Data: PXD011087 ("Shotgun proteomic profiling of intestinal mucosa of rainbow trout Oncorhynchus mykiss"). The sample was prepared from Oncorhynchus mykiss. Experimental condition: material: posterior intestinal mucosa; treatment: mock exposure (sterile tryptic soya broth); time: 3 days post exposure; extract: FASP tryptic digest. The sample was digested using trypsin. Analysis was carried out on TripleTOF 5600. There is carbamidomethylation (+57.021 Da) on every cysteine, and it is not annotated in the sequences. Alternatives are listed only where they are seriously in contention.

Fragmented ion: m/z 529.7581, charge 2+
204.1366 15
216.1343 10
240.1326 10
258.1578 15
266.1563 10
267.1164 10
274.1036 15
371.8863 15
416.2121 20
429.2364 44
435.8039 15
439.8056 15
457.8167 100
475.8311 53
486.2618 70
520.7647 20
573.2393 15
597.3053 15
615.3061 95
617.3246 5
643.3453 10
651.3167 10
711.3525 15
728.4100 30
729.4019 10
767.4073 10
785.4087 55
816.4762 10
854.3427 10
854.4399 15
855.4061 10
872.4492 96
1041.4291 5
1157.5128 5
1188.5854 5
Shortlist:
1. GESGLEGPQGK (99%)
Mods: none; Formula: C43H71N13O18; Calculated mass: 1057.5040 Da; Precursor error: -2.2 ppm; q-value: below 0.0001; Precursor neutral mass: 1057.502 Da; Order not fixed by the main ion series: G1-E2, G4-L5, G7-Q9, G10-K11
Identified fragments:
mz,ion
872.4492,y9
615.3061,y6
486.2618,y5
785.4087,y8
204.1366,y2
274.1036,b3
597.3053,y6-H2O
854.4399,y9-H2O
767.4073,y8-H2O
855.4061,y9-NH3